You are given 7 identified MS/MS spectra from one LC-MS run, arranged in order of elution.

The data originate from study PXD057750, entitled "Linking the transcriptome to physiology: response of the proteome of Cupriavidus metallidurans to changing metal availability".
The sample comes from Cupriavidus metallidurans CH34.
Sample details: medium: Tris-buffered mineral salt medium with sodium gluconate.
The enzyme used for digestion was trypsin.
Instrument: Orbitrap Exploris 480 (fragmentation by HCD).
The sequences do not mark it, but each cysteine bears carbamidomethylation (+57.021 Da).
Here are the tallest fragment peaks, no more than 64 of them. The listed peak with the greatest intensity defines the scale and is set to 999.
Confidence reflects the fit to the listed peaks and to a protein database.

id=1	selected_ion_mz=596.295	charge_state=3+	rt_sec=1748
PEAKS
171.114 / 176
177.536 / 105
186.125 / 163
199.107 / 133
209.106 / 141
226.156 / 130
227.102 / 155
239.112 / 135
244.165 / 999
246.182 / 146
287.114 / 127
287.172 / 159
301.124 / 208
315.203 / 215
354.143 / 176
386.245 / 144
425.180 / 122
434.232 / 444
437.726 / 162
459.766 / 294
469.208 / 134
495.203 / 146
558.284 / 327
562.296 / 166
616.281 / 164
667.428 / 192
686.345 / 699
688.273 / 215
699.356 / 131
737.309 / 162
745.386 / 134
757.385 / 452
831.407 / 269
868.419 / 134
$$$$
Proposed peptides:
1. TGKFPEGGGAQAGAGDAAPK (probable, 90%)
Monoisotopic mass: 1785.8646 Da
Measured neutral mass: 1785.863 Da
Stretches of unproven order: T1-K3, P5-G9, A10-Q11, G13-A14, G15-D16, P19-K20
Fragment annotation:
186.125  internal GK
199.107  internal PE-CO
226.156  y2-H2O
227.102  internal PE
244.165  y2
287.172  b3
315.203  y3
386.245  y4
434.232  b4
558.284  y6
686.345  y8
699.356  b7-H2O
757.385  y9
831.407  b9
868.419  y10-NH3

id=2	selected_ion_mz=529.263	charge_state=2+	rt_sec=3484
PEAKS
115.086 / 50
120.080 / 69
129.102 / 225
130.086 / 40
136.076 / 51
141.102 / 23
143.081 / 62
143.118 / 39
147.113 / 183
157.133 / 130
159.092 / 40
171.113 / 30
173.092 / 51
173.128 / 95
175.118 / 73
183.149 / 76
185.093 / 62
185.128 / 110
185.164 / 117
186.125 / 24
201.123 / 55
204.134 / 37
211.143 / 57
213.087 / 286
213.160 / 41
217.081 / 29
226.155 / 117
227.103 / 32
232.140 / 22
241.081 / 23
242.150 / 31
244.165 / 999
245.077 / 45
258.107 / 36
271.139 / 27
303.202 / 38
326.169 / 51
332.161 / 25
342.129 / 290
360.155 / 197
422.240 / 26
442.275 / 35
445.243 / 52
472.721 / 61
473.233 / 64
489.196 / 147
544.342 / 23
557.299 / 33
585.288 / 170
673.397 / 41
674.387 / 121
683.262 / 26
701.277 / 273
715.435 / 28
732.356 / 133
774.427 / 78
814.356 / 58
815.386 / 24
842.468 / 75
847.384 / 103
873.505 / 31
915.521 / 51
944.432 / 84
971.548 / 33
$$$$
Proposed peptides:
1. IPDFPEDPK (confident, 99%)
Monoisotopic mass: 1056.5128 Da
Measured neutral mass: 1056.511 Da
Stretches of unproven order: P5-D7
Fragment annotation:
120.080  imm F
129.102  y1-H2O
130.086  y1-NH3
147.113  y1
183.149  a2
211.143  b2
226.155  y2-H2O
244.165  y2
326.169  b3
342.129  internal PED
360.155  internal PDF
445.243  a4
472.721  y8(2+)
473.233  b4
489.196  internal DFPE
585.288  y5
701.277  internal PDFPED
732.356  y6
814.356  b7
847.384  y7
944.432  y8

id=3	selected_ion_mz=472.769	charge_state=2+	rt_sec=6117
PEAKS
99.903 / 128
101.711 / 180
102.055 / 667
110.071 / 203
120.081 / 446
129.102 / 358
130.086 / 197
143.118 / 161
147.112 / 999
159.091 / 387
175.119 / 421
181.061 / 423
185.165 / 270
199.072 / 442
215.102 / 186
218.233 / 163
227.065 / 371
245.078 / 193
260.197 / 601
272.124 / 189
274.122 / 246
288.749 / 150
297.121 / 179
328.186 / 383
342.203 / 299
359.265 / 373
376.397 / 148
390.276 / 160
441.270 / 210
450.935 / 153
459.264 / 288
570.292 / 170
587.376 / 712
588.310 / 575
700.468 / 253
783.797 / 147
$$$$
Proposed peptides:
1. EDLLDVLK (confident, 98%)
Monoisotopic mass: 943.5226 Da
Measured neutral mass: 943.523 Da
Stretches of unproven order: E1-D2, L4-D5
Fragment annotation:
102.055  a1
129.102  y1-H2O
130.086  y1-NH3
147.112  y1
227.065  b2-H2O
245.078  b2
260.197  y2
328.186  internal LDV
342.203  internal DLL
359.265  y3
441.270  internal LLDV
587.376  y5
700.468  y6

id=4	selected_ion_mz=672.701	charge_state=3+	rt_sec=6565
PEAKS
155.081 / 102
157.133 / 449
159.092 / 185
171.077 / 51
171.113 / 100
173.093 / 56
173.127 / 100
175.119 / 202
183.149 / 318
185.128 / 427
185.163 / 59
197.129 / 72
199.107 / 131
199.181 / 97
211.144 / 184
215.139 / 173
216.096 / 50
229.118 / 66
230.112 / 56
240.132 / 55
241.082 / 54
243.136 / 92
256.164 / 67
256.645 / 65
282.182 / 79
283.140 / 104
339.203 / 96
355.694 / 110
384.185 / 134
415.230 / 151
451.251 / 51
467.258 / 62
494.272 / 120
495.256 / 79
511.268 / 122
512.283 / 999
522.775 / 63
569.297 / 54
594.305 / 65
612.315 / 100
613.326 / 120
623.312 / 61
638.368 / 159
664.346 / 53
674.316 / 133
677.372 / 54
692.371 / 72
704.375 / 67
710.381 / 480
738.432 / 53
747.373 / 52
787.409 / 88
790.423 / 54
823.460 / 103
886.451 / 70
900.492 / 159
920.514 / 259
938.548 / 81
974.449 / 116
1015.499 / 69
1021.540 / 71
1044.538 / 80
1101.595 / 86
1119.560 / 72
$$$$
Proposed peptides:
1. ALATQPLWNTPLPTPPGNK (probable, 90%)
Monoisotopic mass: 2015.0840 Da
Measured neutral mass: 2015.081 Da
Stretches of unproven order: A1-L2, T4-T10, P16-K19
Fragment annotation:
155.081  internal PG
157.133  a2
159.092  imm W
171.113  internal TP-CO
173.093  internal AT
183.149  internal PL-CO
185.128  b2
199.107  internal TP
211.144  internal PL
216.096  internal NT
230.112  internal TQ
256.164  b3
256.645  y5(2+)
339.203  b4-H2O
355.694  y7(2+)
415.230  y4
467.258  b5-H2O
495.256  y5-NH3
511.268  internal PLWN
512.283  y5
612.315  internal PLWNT
613.326  y6
692.371  y7-H2O
710.381  y7
823.460  y8
920.514  y9

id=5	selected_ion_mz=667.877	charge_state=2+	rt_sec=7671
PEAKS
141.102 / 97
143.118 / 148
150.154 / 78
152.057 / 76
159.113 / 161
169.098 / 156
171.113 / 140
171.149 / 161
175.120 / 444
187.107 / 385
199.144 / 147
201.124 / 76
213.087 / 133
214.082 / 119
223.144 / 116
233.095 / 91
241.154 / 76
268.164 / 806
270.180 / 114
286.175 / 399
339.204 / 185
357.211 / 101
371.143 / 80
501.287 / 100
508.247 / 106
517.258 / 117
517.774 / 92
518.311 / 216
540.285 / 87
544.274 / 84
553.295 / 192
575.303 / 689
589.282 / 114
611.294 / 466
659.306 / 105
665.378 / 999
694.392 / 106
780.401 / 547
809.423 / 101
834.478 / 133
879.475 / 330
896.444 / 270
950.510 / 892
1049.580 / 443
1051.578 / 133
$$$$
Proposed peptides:
1. VSVVAVDFPVFR (confident, 99%)
Monoisotopic mass: 1333.7394 Da
Measured neutral mass: 1333.739 Da
Stretches of unproven order: V1-S2, P9-F11
Fragment annotation:
143.118  internal VA-CO
159.113  a2
169.098  b2-H2O
171.113  internal VA
171.149  internal VV-CO
175.120  y1
187.107  b2
199.144  internal VV
268.164  b3-H2O
270.180  internal VVA
286.175  b3
357.211  internal SVVA
501.287  y4-NH3
518.311  y4
665.378  y5
780.401  y6
879.475  y7
950.510  y8
1049.580  y9

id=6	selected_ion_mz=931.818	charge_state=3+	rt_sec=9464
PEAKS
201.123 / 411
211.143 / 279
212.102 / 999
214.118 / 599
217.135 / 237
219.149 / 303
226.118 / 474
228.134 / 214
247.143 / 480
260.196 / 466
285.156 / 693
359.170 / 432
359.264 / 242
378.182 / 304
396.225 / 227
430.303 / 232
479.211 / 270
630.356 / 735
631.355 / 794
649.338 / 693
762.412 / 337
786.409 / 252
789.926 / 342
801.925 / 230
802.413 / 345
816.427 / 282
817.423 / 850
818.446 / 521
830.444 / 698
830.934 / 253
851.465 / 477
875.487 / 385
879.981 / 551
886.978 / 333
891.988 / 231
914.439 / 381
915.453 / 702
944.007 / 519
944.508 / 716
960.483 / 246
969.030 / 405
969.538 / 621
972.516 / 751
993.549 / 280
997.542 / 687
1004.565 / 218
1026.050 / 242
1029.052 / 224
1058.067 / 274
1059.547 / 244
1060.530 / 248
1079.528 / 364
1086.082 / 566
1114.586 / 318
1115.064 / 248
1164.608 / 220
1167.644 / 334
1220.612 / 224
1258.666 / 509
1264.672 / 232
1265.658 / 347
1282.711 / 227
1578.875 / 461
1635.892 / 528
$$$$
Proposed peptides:
1. IAAATQEQFVPQMINFELIGGVNFR (probable, 90%)
Monoisotopic mass: 2792.4320 Da
Measured neutral mass: 2792.432 Da
Stretches of unproven order: I1-F9, P11-I14, N15-F16, E17-L18, G20-R25
Fragment annotation:
649.338  y6
762.412  y7
960.483  b9
1004.565  y9
1059.547  b10
1265.658  y11

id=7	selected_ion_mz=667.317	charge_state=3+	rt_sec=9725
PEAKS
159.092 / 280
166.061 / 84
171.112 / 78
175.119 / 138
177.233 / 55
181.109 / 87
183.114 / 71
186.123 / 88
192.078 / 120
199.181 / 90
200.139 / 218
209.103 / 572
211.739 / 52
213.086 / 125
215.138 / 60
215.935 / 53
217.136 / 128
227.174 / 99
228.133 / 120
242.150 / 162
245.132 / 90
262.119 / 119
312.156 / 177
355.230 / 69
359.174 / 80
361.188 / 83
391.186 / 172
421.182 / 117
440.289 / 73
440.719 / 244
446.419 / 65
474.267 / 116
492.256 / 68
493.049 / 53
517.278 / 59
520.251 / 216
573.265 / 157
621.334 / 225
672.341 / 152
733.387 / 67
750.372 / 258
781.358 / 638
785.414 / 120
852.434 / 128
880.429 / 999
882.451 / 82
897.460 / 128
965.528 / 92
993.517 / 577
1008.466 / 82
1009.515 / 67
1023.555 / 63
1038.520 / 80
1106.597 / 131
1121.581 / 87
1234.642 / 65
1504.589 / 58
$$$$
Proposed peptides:
1. MLNLLGDCWFEFGLER (probable, 90%)
Monoisotopic mass: 1998.9332 Da
Measured neutral mass: 1998.929 Da
Stretches of unproven order: M1-L2, L4-F10, G13-E15
Fragment annotation:
159.092  imm W
175.119  y1
217.136  a2
245.132  b2
359.174  b3
474.267  y4
621.334  y5
750.372  y6